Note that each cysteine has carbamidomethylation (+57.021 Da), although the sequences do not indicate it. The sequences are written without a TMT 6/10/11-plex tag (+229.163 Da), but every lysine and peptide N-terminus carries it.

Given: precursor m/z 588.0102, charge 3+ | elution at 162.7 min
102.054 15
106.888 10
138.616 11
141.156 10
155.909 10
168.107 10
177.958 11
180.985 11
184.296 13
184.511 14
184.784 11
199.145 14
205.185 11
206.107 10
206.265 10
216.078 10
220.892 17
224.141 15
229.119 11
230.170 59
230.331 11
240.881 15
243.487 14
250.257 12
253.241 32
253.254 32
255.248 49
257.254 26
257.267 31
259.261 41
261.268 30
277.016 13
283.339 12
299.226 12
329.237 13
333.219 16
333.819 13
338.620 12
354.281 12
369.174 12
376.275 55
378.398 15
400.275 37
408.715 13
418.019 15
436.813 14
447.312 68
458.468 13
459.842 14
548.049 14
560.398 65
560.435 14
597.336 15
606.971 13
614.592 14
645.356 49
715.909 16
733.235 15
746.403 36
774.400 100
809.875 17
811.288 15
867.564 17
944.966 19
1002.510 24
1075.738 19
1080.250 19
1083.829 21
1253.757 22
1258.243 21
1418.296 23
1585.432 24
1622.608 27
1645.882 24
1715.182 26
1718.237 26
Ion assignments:
| m/z | ion |
|---|---|
| 376.275 | y1 +K |
| 447.312 | y2 +A |
| 560.398 | y3 +L |
| 329.237 | b1 +V |
| 400.275 | b2 +A |
| 645.356 | b4 +MN |
| 774.400 | b5 +E |
| 1002.510 | b7 +LD |
| 746.403 | a5 |
| 102.054 | Imm-E |
| 230.170 | whole tag |
Potential peptides: {"VAMNELDSILAK": "99%"}
Elemental formula: C72[13C]8H138N16[15N]2O23S; Calculated mass: 1761.0112 Da; Cleavages seen: 8 of 11; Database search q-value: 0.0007; Source protein: Saposin (MGAL_10B011361, A0A8B6D0W8); Taxon: Mytilus galloprovincialis

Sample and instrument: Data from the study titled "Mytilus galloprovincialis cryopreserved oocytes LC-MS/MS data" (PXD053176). Sample origin: Mytilus galloprovincialis. The sample: material: oocytes; multiplexed conditions: seawater control, DMSO 1.5 M, ethylene glycol 1.5 M, each cryoprotectant with flash freezing or monitored slow freezing; fraction: 5. The enzyme used for digestion was trypsin. Run on LTQ Orbitrap Elite.